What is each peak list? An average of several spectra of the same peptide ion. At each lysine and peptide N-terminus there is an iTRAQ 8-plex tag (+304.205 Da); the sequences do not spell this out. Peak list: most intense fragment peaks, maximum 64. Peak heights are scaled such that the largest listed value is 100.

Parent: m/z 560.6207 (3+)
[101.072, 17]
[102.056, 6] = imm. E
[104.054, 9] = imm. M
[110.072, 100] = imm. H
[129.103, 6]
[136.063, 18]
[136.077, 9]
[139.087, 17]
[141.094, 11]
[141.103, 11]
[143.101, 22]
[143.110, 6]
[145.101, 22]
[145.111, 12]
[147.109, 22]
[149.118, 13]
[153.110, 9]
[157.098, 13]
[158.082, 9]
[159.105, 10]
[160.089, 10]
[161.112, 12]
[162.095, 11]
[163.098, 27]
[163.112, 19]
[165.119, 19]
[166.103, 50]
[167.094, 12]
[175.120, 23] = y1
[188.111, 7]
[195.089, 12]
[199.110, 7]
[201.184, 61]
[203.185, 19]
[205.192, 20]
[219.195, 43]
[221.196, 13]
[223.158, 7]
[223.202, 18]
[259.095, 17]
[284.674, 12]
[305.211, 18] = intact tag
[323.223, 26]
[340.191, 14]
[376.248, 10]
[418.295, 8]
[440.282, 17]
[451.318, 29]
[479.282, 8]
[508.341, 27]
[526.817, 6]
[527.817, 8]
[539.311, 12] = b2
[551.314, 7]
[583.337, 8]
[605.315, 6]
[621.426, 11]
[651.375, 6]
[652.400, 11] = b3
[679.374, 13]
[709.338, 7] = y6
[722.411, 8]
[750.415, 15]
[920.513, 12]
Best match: SFLMTSPHEGNR [strong]
Calculated mass: 1678.8404 Da | Intensity explained: 18% | Source protein: Probable multidrug ABC transporter ATP-binding protein YbhF (ybhF, P0A9U1) | Organism: Escherichia coli | Order not fixed by the main ion series: S1-F2, M4-S6, P7-N11

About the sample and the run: The sample is from Escherichia coli. Fragmentation = HCD.